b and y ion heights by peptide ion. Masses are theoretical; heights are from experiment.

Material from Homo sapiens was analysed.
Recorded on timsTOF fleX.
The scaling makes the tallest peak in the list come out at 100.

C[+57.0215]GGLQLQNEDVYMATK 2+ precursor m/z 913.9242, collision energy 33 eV
[516.224,100%] b5; [613.301,53%] y5; [629.308,47%] b6; [712.370,53%] y6; [757.366,53%] b7;
[827.397,33%] y7; [1000.452,34%] b9; [1070.482,50%] y9; [1115.479,31%] b10; [1198.541,56%] y10;
[1214.547,28%] b11; [1311.625,36%] y11; [1377.610,20%] b12; [1439.683,44%] y12

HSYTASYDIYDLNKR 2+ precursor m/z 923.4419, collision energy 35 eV
[388.162,70%] b3; [530.341,100%] y4; [645.368,81%] y5; [647.278,14%] b6; [921.515,89%] y7;
[1357.675,11%] y11; [1621.786,48%] y13

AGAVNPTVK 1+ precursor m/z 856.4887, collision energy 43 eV
[413.214,33%] b5; [444.282,84%] y4; [510.267,53%] b6; [558.325,77%] y5; [611.315,100%] b7;
[657.393,55%] y6; [710.383,90%] b8; [728.430,46%] y7

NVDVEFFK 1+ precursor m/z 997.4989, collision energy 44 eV
[294.181,9%] y2; [329.146,75%] b3; [428.214,54%] b4; [441.250,30%] y3; [557.257,64%] b5;
[669.361,68%] y5; [704.325,91%] b6; [784.388,100%] y6; [883.456,9%] y7

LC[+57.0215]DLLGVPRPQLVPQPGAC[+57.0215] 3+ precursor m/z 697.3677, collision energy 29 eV
[389.149,27%] b3; [404.160,32%] y4; [615.317,25%] b5; [625.340,47%] b11(2+); [629.271,55%] y6;
[709.882,38%] y13(2+); [728.340,30%] y7; [731.416,100%] b13(2+); [771.407,5%] b7; [779.942,46%] b14(2+);
[841.424,18%] y8; [843.972,35%] b15(2+); [1066.535,33%] y10; [1222.636,27%] y11

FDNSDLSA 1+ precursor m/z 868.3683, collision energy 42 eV
[263.103,74%] b2; [377.146,97%] b3; [464.178,34%] b4; [579.205,100%] b5; [606.273,35%] y6;
[692.289,74%] b6; [779.321,47%] b7

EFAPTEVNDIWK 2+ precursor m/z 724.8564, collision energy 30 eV
[277.118,35%] b2; [333.192,47%] y2; [348.155,74%] b3; [446.276,29%] y3; [546.256,20%] b5;
[561.303,34%] y4; [675.298,26%] b6; [675.346,70%] y5; [774.367,34%] b7; [774.414,35%] y6;
[903.457,51%] y7; [1004.505,57%] y8; [1101.557,100%] y9; [1172.595,31%] y10; [1302.600,27%] b11

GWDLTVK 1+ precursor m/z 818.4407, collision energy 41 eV
[244.108,72%] b2; [347.229,99%] y3; [460.313,70%] y4; [472.219,32%] b4; [573.267,87%] b5;
[575.340,84%] y5; [672.335,100%] b6